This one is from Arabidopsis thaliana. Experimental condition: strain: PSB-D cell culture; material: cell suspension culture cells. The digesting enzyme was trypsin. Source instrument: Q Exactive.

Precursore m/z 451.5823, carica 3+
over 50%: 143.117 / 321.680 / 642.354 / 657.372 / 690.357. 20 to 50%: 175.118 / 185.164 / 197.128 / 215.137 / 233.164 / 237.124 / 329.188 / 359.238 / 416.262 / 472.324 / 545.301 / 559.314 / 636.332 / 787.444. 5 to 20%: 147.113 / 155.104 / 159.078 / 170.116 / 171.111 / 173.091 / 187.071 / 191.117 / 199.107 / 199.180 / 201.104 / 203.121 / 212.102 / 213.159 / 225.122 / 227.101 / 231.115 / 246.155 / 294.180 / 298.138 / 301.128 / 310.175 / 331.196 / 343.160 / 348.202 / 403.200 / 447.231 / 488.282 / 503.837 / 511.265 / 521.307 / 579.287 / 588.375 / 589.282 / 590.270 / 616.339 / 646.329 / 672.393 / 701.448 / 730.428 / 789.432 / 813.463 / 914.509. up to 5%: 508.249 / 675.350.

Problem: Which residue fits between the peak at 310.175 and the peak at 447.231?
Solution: They sit 137.056 apart, and that matches histidine (H) (residue mass 137.059).

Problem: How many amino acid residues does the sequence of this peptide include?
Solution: It has 13 residues.

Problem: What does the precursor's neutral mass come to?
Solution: (m/z − 1.00728) × 3 = 1351.725 Da.

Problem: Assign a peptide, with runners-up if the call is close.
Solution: GLGPNTGVPLHYK [confident]

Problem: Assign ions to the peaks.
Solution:
* 143.117 = a2
* 147.113 = y1
* 171.111 = b2
* 310.175 = y2
* 329.188 = y5^2
* 348.202 = internal-PLH
* 447.231 = y3
* 511.265 = internal-PLHY
* 579.287 = b7-H2O
* 657.372 = y5
* 813.463 = y7
* 914.509 = y8

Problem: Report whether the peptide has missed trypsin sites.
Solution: Count: 0.